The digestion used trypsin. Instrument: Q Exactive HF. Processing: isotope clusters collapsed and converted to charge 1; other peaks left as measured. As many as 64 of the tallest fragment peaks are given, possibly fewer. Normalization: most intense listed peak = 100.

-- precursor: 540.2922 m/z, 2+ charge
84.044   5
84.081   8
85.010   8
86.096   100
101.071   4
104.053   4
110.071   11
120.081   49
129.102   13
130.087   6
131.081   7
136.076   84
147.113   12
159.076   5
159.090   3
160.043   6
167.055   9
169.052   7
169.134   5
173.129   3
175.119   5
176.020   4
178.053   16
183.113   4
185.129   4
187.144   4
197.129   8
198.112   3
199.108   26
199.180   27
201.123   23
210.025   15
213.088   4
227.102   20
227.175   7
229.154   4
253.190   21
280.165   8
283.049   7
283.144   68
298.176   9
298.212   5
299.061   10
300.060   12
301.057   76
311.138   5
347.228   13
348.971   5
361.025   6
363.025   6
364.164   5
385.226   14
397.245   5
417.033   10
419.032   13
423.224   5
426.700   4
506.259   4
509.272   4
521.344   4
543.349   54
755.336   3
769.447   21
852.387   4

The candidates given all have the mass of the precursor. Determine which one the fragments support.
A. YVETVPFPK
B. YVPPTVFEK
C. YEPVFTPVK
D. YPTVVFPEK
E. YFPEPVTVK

E. Ion types: b and y; matched: 1 for A, 2 for B, 1 for C, 1 for D and 6 for E.

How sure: strong
Marked peaks:
mz,ion
147.113,y1
347.228,y3
543.349,y5
769.447,y7
385.226,y7^2
311.138,b2
129.102,y1-18
130.087,y1-17
229.154,y2-17
283.144,a2
280.165,int. PVT-18
298.176,int. PVT
397.245,int. PVTV
423.224,int. PEPV
84.044,imm(E-18)
84.081,imm(K-17)
120.081,imm(F)
136.076,imm(Y)